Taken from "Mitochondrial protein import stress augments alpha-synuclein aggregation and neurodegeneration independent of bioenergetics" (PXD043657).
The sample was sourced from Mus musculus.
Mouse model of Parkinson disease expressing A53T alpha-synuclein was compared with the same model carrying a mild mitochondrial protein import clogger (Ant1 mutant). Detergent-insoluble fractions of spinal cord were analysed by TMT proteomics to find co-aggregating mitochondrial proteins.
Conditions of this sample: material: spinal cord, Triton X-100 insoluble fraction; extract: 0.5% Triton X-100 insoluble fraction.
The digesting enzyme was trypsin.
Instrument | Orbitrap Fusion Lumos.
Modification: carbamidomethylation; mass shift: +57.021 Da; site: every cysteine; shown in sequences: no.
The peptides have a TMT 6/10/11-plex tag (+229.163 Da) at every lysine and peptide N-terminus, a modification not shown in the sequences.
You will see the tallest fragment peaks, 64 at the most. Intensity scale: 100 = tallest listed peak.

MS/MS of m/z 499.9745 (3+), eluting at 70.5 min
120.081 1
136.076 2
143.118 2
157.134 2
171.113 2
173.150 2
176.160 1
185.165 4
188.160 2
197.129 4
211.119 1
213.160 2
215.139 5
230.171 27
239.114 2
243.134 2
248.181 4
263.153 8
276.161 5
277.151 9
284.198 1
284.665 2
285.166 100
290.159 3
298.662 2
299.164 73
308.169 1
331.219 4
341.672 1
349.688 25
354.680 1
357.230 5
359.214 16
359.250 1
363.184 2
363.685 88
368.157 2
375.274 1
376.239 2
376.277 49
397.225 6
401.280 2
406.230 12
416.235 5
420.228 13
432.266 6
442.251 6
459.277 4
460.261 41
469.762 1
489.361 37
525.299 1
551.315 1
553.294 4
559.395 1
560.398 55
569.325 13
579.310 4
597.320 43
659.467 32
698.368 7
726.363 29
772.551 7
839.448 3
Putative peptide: ETHEIVALK
Confidence: 98%
Molecular formula: C62[13C]8H118N14[15N]2O19 | Theoretical neutral mass: 1496.8968 Da | Measured neutral mass: 1496.902 Da | Order taken from the database: none
Fragment assignments:
* 363.69 = b4++
* 299.16 = b3++
* 560.40 = y3+
* 376.28 = y1+
* 597.32 = b3+
* 460.26 = b2+
* 489.36 = y2+
* 659.47 = y4+
* 726.36 = b4+
* 230.17 = whole tag
* 359.21 = b1+
* 569.33 = a3+
* 420.23 = b5++
* 698.37 = a4+
* 772.55 = y5+
* 442.25 = b2-H2O+
* 432.27 = a2+
* 215.14 = EI-CO internal
* 579.31 = b3-H2O+
* 185.17 = IV-CO internal
* 331.22 = a1+
* 290.16 = b3-H2O++
* 839.45 = b5+
* 239.11 = TH internal
* 243.13 = EI internal
* 368.16 = THE internal
* 143.12 = VA-CO internal
* 213.16 = IV internal
* 171.11 = VA internal
* 211.12 = TH-CO internal
* 469.76 = b6++
* 359.25 = y1-NH3+
* 354.68 = b4-H2O++
* 284.20 = IVA internal